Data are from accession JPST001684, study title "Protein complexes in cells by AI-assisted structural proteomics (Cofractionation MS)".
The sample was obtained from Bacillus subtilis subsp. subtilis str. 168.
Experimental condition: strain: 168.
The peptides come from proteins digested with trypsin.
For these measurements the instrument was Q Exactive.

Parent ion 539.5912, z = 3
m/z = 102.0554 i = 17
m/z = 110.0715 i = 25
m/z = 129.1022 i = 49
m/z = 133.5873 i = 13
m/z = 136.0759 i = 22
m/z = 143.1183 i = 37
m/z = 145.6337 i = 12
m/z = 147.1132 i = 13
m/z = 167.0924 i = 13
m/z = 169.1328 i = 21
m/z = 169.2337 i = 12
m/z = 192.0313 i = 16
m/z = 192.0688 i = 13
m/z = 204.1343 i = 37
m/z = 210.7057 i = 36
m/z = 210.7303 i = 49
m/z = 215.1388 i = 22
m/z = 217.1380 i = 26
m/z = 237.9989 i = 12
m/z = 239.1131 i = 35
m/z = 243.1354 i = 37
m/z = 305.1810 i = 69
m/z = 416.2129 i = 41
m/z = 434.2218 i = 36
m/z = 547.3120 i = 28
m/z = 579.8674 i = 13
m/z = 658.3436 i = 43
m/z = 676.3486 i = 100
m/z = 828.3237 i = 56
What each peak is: 147.11 = y1 +K; 204.13 = y2 +G; 305.18 = y3 +T; 434.22 = y4 +E; 547.31 = y5 +L; 676.35 = y6 +E; 239.11 = b2 +TH; 828.32 = b8; 129.10 = y1-H2O; 416.21 = y4-H2O; 658.34 = y6-H2O; 215.14 = internal IE-CO; 243.14 = internal IE; 102.06 = imm(E); 110.07 = imm(H)
Proposed peptide: THTMENGGIELETGK (prob. 99%)
Mods: none; Molecular formula: C66H109N19O26S; Theoretical neutral mass: 1615.7512 Da; Precursor error: +0.4 ppm; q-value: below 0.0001; Residues the ladder does not order: T1-H2, T3-G8